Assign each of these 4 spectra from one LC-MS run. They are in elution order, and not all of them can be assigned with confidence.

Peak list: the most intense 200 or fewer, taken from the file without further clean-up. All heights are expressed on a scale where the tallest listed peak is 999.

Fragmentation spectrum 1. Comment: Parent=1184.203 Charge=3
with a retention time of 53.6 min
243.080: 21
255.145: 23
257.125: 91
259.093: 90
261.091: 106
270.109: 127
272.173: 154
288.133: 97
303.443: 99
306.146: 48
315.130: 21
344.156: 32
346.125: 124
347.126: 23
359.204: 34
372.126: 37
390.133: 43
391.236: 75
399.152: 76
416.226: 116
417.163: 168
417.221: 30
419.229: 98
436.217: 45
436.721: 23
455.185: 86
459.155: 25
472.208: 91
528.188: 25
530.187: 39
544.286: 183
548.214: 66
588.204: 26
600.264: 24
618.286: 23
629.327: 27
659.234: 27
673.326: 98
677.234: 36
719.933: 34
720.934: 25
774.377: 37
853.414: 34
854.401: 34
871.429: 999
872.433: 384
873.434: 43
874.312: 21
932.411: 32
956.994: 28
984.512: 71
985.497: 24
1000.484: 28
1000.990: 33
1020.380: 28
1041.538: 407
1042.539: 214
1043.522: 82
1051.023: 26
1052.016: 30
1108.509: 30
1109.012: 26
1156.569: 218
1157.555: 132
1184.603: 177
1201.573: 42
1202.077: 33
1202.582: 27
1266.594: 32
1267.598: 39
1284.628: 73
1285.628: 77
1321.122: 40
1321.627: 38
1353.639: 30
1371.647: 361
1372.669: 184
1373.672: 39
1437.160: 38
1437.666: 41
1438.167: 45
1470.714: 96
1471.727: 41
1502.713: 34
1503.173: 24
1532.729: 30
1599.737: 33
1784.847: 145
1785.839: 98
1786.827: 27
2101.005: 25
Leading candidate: ASEEMESQQQWDTSKGEQVSQN(+0.98)GLPTEQGSPR via the M+1 peak, 90%
Explained peaks:
m/z 243.08: internal EM-H2O
m/z 255.15: y2-NH3
m/z 257.13: internal QQ
m/z 259.09: internal EE
m/z 261.09: internal EM
m/z 270.11: b3-H2O
m/z 272.17: y2
m/z 315.13: internal GEQ
m/z 344.16: internal SQQ
m/z 346.13: internal SEE
m/z 347.13: internal SEE isotope
m/z 359.20: y3
m/z 390.13: internal EEM
m/z 399.15: b4-H2O
m/z 416.23: y4
m/z 417.16: b4
m/z 436.22: y8++
m/z 436.72: y8++ isotope
m/z 530.19: b5-H2O
m/z 544.29: y5
m/z 600.26: internal PTEQGS
m/z 659.23: b6-H2O
m/z 673.33: y6
m/z 677.23: b6
m/z 774.38: y7
m/z 853.41: y8-H2O
m/z 854.40: y8-NH3
m/z 871.43: y8
m/z 872.43: y8 isotope
m/z 873.43: y8 2nd isotope
m/z 874.31: b8-H2O
m/z 984.51: y9
m/z 1000.48: y19++
m/z 1000.99: y19++ isotope
m/z 1020.38: b9
m/z 1041.54: y10
m/z 1042.54: y10 isotope
m/z 1051.02: y20++
m/z 1108.51: y21++
m/z 1109.01: y21++ isotope
m/z 1156.57: y11
m/z 1201.57: y22++
m/z 1202.08: y22++ isotope
m/z 1202.58: y22++ 2nd isotope
m/z 1266.59: y12-H2O
m/z 1267.60: y12-NH3
m/z 1284.63: y12
m/z 1285.63: y12 isotope
m/z 1321.12: y24-NH3++
m/z 1321.63: y24-NH3++ isotope
m/z 1353.64: y13-H2O
m/z 1371.65: y13
m/z 1437.16: y26++
m/z 1437.67: y26++ isotope
m/z 1438.17: y26++ 2nd isotope
m/z 1470.71: y14
m/z 1471.73: y14 isotope
m/z 1784.85: y17
m/z 1785.84: y17 isotope
m/z 1786.83: y17 2nd isotope
m/z 2101.01: y20

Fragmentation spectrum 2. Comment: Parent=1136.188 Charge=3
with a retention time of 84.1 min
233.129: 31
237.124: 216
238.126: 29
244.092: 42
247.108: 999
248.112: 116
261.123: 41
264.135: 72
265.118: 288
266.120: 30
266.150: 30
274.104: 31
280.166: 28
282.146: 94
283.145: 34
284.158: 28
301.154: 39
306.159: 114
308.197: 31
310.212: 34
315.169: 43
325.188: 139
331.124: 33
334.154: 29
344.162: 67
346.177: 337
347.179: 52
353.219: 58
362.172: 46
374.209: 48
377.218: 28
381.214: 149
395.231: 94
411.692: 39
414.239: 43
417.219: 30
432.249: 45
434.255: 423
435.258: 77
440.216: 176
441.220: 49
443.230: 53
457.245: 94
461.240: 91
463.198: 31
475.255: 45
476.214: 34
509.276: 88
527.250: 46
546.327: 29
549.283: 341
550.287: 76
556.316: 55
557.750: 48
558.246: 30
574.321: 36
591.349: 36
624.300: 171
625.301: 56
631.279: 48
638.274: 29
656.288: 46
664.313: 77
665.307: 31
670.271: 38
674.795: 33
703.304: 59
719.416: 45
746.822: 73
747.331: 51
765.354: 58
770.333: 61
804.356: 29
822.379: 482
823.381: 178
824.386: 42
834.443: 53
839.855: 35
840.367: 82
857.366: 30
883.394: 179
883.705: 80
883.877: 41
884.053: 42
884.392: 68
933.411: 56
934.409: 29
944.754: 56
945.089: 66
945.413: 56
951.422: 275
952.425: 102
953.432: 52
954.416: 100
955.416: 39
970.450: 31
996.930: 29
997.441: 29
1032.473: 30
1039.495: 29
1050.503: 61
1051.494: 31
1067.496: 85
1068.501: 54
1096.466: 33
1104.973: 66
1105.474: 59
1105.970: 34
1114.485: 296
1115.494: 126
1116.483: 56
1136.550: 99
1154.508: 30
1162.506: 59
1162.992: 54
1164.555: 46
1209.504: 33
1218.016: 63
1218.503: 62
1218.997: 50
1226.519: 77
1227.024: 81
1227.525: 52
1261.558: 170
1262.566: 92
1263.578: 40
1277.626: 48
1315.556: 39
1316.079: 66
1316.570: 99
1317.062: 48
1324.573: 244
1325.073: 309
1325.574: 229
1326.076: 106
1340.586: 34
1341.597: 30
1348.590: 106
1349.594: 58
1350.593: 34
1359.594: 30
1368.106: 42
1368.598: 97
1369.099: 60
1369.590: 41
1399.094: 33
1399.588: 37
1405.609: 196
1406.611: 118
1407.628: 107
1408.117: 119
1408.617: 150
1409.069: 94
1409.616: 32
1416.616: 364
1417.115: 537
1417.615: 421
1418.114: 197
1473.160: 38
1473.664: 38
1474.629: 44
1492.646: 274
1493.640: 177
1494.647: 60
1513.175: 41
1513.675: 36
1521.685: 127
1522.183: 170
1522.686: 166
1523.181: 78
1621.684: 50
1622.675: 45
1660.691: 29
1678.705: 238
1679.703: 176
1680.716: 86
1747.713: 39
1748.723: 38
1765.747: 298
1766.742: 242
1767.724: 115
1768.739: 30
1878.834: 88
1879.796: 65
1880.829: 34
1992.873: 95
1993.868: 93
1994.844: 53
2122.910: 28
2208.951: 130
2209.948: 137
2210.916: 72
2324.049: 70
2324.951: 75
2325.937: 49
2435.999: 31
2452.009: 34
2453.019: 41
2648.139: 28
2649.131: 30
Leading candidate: YTVPLPSPVQDSENLSGESGSFYEGTDDKMR via the M+1 peak, 99%
Explained peaks:
m/z 237.12: a2
m/z 238.13: a2 isotope
m/z 244.09: internal QD
m/z 247.11: b2-H2O
m/z 248.11: b2-H2O isotope
m/z 264.14: internal PSP-H2O
m/z 265.12: b2
m/z 266.12: b2 isotope
m/z 266.15: internal SPV-H2O
m/z 274.10: internal SGE
m/z 282.15: internal PSP
m/z 284.16: internal SPV
m/z 306.16: y2
m/z 308.20: internal PLP
m/z 310.21: internal VPL
m/z 315.17: internal NLS
m/z 325.19: internal PVQ
m/z 331.12: internal QDS
m/z 346.18: b3-H2O
m/z 347.18: b3-H2O isotope
m/z 381.21: internal PSPV
m/z 395.23: internal PLPS
m/z 411.69: y7++
m/z 434.26: y3
m/z 435.26: y3 isotope
m/z 440.22: internal PVQD
m/z 441.22: internal PVQD isotope
m/z 443.23: b4-H2O
m/z 461.24: b4
m/z 476.21: y8++
m/z 509.28: internal PSPVQ
m/z 527.25: internal PVQDS
m/z 546.33: a5
m/z 549.28: y4
m/z 550.29: y4 isotope
m/z 556.32: b5-H2O
m/z 557.75: y9++
m/z 574.32: b5
m/z 591.35: internal PLPSPV
m/z 624.30: internal PSPVQD
m/z 625.30: internal PSPVQD isotope
m/z 631.28: y10++
m/z 656.29: internal PVQDSE
m/z 664.31: y5
m/z 674.80: y11++
m/z 703.30: y12++
m/z 746.82: y13++
m/z 747.33: y13++ isotope
m/z 765.35: y6
m/z 822.38: y7
m/z 823.38: y7 isotope
m/z 824.39: y7 2nd isotope
m/z 839.86: y15++
m/z 933.41: y8-H2O
m/z 934.41: y8-H2O isotope
m/z 951.42: y8
m/z 952.43: y8 isotope
m/z 953.43: y8 2nd isotope
m/z 996.93: y18++
m/z 1096.47: y9-H2O
m/z 1104.97: y20++
m/z 1105.47: y20++ isotope
m/z 1105.97: y20++ 2nd isotope
m/z 1114.49: y9
m/z 1115.49: y9 isotope
m/z 1218.02: y22-NH3++
m/z 1226.52: y22++
m/z 1227.02: y22++ isotope
m/z 1227.53: y22++ 2nd isotope
m/z 1261.56: y10
m/z 1262.57: y10 isotope
m/z 1263.58: y10 2nd isotope
m/z 1315.56: y24-H2O++
m/z 1316.08: y24-NH3++
m/z 1316.57: y24-NH3++ isotope
m/z 1317.06: y24-NH3++ 2nd isotope
m/z 1324.57: y24++
m/z 1325.07: y24++ isotope
m/z 1325.57: y24++ 2nd isotope
m/z 1326.08: y24++ 3rd isotope
m/z 1348.59: y11
m/z 1349.59: y11 isotope
m/z 1350.59: y11 2nd isotope
m/z 1359.59: y25-NH3++
m/z 1368.11: y25++
m/z 1368.60: y25++ isotope
m/z 1369.10: y25++ 2nd isotope
m/z 1369.59: y25++ 3rd isotope
m/z 1405.61: y12
m/z 1406.61: y12 isotope
m/z 1416.62: y26++
m/z 1417.12: y26++ isotope
m/z 1417.62: y26++ 2nd isotope
m/z 1418.11: y26++ 3rd isotope
m/z 1473.16: y27++
m/z 1473.66: y27++ isotope
m/z 1474.63: y13-H2O
m/z 1492.65: y13
m/z 1493.64: y13 isotope
m/z 1494.65: y13 2nd isotope
m/z 1513.18: y28-NH3++
m/z 1513.68: y28-NH3++ isotope
m/z 1521.69: y28++
m/z 1522.18: y28++ isotope
m/z 1522.69: y28++ 2nd isotope
m/z 1523.18: y28++ 3rd isotope
m/z 1621.68: y14
m/z 1622.68: y14 isotope
m/z 1660.69: y15-H2O
m/z 1678.71: y15
m/z 1679.70: y15 isotope
m/z 1680.72: y15 2nd isotope
m/z 1747.71: y16-H2O
m/z 1748.72: y16-H2O isotope
m/z 1765.75: y16
m/z 1766.74: y16 isotope
m/z 1878.83: y17
m/z 1992.87: y18
m/z 1993.87: y18 isotope
m/z 2208.95: y20
m/z 2209.95: y20 isotope
m/z 2452.01: y22
m/z 2453.02: y22 isotope
m/z 2648.14: y24
m/z 2649.13: y24 isotope

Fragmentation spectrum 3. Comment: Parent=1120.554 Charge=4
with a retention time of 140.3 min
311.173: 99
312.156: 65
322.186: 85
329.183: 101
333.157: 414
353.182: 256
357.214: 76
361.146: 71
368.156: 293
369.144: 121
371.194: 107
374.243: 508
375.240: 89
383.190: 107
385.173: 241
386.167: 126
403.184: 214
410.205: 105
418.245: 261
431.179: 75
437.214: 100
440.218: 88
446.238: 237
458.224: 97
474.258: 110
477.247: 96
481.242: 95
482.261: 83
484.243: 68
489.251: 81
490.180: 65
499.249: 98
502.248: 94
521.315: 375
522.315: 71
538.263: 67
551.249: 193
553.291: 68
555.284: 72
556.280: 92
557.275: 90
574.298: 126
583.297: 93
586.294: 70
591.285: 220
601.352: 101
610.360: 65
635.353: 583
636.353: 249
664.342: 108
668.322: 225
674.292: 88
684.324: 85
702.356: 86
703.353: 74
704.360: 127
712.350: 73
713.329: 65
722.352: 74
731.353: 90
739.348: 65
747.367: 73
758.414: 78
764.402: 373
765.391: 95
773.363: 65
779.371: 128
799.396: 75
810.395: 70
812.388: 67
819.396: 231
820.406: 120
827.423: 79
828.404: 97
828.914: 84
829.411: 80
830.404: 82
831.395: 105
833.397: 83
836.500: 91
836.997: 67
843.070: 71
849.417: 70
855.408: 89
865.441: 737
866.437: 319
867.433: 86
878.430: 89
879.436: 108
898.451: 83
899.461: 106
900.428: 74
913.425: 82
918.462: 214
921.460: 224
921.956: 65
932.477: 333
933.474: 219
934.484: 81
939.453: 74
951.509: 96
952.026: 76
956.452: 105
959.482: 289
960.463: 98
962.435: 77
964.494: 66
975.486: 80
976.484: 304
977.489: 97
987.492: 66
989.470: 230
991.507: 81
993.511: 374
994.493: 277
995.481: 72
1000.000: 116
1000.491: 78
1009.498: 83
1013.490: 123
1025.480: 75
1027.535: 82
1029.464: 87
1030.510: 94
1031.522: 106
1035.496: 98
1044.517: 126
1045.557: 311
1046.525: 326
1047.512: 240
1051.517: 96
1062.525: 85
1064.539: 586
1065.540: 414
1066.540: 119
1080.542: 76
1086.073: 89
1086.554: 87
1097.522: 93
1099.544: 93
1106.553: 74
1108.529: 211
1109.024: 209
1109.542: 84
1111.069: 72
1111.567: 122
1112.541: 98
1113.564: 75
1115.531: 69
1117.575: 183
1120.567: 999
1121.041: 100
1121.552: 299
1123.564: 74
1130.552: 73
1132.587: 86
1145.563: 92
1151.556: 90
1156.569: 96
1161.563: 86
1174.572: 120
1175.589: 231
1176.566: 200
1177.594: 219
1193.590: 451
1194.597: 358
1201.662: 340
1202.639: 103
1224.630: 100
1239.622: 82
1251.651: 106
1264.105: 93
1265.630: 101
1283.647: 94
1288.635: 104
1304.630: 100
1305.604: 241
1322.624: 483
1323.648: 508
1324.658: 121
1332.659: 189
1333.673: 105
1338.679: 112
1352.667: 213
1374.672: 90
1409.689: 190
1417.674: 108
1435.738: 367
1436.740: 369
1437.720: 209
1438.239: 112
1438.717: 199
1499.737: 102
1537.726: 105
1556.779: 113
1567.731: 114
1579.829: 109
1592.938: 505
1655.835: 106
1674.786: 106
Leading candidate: FQGLQQQESKPDGLVADSSAELQSLEQQLEEAQTENFNIK via the M+2 peak, 75% / other, 25%
Explained peaks:
m/z 311.17: internal LQS-H2O
m/z 329.18: internal LQS
m/z 333.16: b3
m/z 353.18: internal ELQ-H2O
m/z 357.21: y3-NH3
m/z 368.16: internal QQE-H2O
m/z 371.19: internal ELQ
m/z 374.24: y3
m/z 386.17: internal QQE
m/z 418.25: a4
m/z 446.24: b4
m/z 458.22: internal ELQS
m/z 482.26: internal PDGLV
m/z 489.25: internal NFNI
m/z 521.32: y4
m/z 522.32: y4 isotope
m/z 556.28: b5-H2O
m/z 557.28: b5-NH3
m/z 574.30: b5
m/z 635.35: y5
m/z 636.35: y5 isotope
m/z 702.36: b6
m/z 703.35: b6 isotope
m/z 704.36: b6 2nd isotope
m/z 722.35: b13++
m/z 747.37: y6-NH3
m/z 764.40: y6
m/z 830.40: b7
m/z 865.44: y7
m/z 866.44: y7 isotope
m/z 867.43: y7 2nd isotope
m/z 921.46: b17++
m/z 921.96: b17++ isotope
m/z 956.45: b18-NH3++
m/z 975.49: y8-H2O
m/z 976.48: y8-NH3
m/z 977.49: y8-NH3 isotope
m/z 993.51: y8
m/z 1029.46: b9-NH3
m/z 1035.50: b20-NH3++
m/z 1046.53: y9-H2O
m/z 1047.51: y9-NH3
m/z 1064.54: y9
m/z 1065.54: y9 isotope
m/z 1066.54: y9 2nd isotope
m/z 1099.54: b21-H2O++
m/z 1108.53: b21++
m/z 1109.02: b21++ isotope
m/z 1115.53: precursor-H2O++++
m/z 1156.57: b10-H2O
m/z 1174.57: b10
m/z 1175.59: y10-H2O
m/z 1176.57: y10-NH3
m/z 1193.59: y10
m/z 1194.60: y10 isotope
m/z 1264.11: b24-NH3++
m/z 1304.63: y11-H2O
m/z 1305.60: y11-NH3
m/z 1322.62: y11
m/z 1417.67: y12-H2O
m/z 1435.74: y12
m/z 1436.74: y12 isotope
m/z 1537.73: y28-NH3++
m/z 1556.78: b14
m/z 1655.84: b15
m/z 1674.79: y14-NH3

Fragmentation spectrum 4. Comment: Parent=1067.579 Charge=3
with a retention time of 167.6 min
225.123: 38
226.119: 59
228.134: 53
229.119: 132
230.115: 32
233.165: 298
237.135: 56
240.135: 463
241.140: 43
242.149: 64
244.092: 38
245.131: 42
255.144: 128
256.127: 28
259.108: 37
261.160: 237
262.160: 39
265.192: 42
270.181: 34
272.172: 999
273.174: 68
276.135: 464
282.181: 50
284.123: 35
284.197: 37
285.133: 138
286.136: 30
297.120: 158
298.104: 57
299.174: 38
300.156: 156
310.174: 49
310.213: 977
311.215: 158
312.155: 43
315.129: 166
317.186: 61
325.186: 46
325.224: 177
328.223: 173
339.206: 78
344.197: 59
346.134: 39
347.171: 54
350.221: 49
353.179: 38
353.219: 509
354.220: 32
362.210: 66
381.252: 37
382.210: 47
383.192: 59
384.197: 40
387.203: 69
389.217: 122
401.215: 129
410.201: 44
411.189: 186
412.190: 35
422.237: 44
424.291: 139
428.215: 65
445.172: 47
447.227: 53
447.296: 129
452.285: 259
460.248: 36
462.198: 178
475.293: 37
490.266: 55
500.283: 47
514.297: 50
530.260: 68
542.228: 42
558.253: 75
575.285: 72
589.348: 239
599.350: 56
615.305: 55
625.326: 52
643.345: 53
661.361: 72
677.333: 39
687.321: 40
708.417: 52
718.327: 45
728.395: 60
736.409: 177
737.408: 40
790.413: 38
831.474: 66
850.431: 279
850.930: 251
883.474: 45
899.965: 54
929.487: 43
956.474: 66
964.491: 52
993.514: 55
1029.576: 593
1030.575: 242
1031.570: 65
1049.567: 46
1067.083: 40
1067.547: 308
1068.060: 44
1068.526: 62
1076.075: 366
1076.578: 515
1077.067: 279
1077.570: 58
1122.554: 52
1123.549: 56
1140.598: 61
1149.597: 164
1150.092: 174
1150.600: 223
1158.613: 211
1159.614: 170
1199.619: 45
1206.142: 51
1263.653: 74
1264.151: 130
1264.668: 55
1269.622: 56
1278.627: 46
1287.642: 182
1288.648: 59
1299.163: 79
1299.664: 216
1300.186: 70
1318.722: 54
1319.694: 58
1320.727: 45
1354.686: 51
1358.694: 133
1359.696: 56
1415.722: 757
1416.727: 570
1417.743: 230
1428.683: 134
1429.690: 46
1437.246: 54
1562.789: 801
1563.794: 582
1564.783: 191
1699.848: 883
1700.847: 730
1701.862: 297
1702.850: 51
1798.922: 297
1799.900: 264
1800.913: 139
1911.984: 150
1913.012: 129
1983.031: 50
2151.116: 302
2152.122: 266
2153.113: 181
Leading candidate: LTLFQADLFPAALVHFGAEEPTGLFLEPR via the M+1 peak, 99%
Explained peaks:
m/z 229.12: internal DL
m/z 233.17: internal LF-CO
m/z 237.14: internal VH
m/z 240.14: internal PAA
m/z 241.14: internal PAA isotope
m/z 255.14: y2-NH3
m/z 261.16: internal LF
m/z 272.17: y2
m/z 273.17: y2 isotope
m/z 276.14: internal FQ
m/z 284.20: internal ALV
m/z 285.13: internal HF
m/z 286.14: internal HF isotope
m/z 300.16: internal ADL
m/z 310.21: b3-H2O
m/z 311.22: b3-H2O isotope
m/z 315.13: internal QAD
m/z 328.22: b3
m/z 344.20: internal TLF-H2O
m/z 347.17: internal FQA
m/z 350.22: internal LVH
m/z 353.22: internal PAAL
m/z 354.22: internal PAAL isotope
m/z 362.21: internal TLF
m/z 387.20: internal FPAA
m/z 389.22: internal LFQ
m/z 401.22: y3
m/z 428.22: internal QADL
m/z 447.23: internal ADLF
m/z 447.30: a4
m/z 452.29: internal PAALV
m/z 462.20: internal FQAD
m/z 475.29: b4
m/z 490.27: internal TLFQ
m/z 514.30: y4
m/z 589.35: internal PAALVH
m/z 643.35: y5-H2O
m/z 661.36: y5
m/z 831.47: y7
m/z 850.43: y15++
m/z 850.93: y15++ isotope
m/z 899.97: y16++
m/z 1029.58: y9
m/z 1030.58: y9 isotope
m/z 1031.57: y9 2nd isotope
m/z 1049.57: b9
m/z 1076.08: y20++
m/z 1076.58: y20++ isotope
m/z 1140.60: y10-H2O
m/z 1149.60: y21++
m/z 1150.09: y21++ isotope
m/z 1150.60: y21++ 2nd isotope
m/z 1158.61: y10
m/z 1159.61: y10 isotope
m/z 1206.14: y22++
m/z 1263.65: y23++
m/z 1264.15: y23++ isotope
m/z 1287.64: y11
m/z 1288.65: y11 isotope
m/z 1299.16: y24++
m/z 1299.66: y24++ isotope
m/z 1354.69: y25-NH3++
m/z 1358.69: y12
m/z 1359.70: y12 isotope
m/z 1415.72: y13
m/z 1416.73: y13 isotope
m/z 1562.79: y14
m/z 1563.79: y14 isotope
m/z 1699.85: y15
m/z 1700.85: y15 isotope
m/z 1701.86: y15 2nd isotope
m/z 1798.92: y16
m/z 1911.98: y17
m/z 1913.01: b18
m/z 1983.03: y18
m/z 2151.12: y20
m/z 2152.12: y20 isotope
m/z 2153.11: y20 2nd isotope

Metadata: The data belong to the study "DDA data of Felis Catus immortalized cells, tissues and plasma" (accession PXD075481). The sample is from Felis catus. Tissue homogenized in 8 M urea, reduced (TCEP), alkylated (iodoacetamide), trypsin digested, C18 cleaned; nanoLC DDA on Q Exactive HF, mostly 4 h gradients, three replicate runs per tissue. For digestion, trypsin was used. Fragment spectra were generated by HCD and measured on Q Exactive HF.